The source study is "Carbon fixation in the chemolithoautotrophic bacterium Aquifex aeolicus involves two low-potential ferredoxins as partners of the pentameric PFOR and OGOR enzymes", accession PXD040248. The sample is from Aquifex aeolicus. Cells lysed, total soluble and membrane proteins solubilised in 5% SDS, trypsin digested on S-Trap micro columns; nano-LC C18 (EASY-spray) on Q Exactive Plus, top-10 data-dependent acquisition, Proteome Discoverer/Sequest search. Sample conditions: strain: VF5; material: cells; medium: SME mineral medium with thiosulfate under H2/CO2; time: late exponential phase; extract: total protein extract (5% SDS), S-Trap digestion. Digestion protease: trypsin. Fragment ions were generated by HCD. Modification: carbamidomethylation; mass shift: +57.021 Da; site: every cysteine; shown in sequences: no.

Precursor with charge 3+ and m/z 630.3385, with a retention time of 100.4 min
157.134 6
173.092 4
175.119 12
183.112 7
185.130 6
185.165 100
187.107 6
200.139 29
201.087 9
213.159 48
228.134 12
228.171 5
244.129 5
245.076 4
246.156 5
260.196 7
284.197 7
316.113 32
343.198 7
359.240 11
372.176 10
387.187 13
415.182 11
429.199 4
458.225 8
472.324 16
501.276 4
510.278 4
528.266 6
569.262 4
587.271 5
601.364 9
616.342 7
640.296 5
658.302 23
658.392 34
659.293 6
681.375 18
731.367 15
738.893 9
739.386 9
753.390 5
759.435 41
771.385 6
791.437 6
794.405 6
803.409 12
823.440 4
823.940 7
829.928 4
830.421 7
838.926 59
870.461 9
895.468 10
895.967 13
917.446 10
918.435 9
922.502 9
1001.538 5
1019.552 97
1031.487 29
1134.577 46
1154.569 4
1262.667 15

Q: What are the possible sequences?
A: VLAEDVKDPYTGEIIAR (99%)

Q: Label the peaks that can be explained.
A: 157.134: int LA-CO; 173.092: int AE-CO; 175.119: y1; 185.130: int LA; 185.165: a2; 201.087: int AE; 213.159: b2; 228.171: int VK; 244.129: int KD; 245.076: int ED; 246.156: y2; 284.197: b3; 316.113: int AED; 343.198: int DVK; 359.240: y3; 415.182: int AEDV; 429.199: int LAED; 458.225: int DVKD; 472.324: y4; 501.276: y9-H2O++; 510.278: y9++; 528.266: b5; 601.364: y5; 658.392: y6; 681.375: y12++; 738.893: y13++; 759.435: y7; 794.405: y14-H2O++; 803.409: y14++; 829.928: y15-H2O++; 830.421: y15-NH3++; 838.926: y15++; 870.461: b8; 895.468: y16++; 895.967: y16++ M+1; 922.502: y8; 1001.538: y9-H2O; 1019.552: y9; 1134.577: y10; 1262.667: y11

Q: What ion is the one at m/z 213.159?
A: m/z 213.159 is assigned as b2, that is, the first 2 residues (VL), charge 1+.

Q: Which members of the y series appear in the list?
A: y1, y2, y3, y4, y5, y6, y7, y8, y9, y10, y11, y12, y13, y14, y15 and y16.

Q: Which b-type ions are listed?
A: b2, b3, b5 and b8.

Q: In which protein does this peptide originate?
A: DNA-directed RNA polymerase subunit beta' (rpoC, O67763), residues 957 to 973.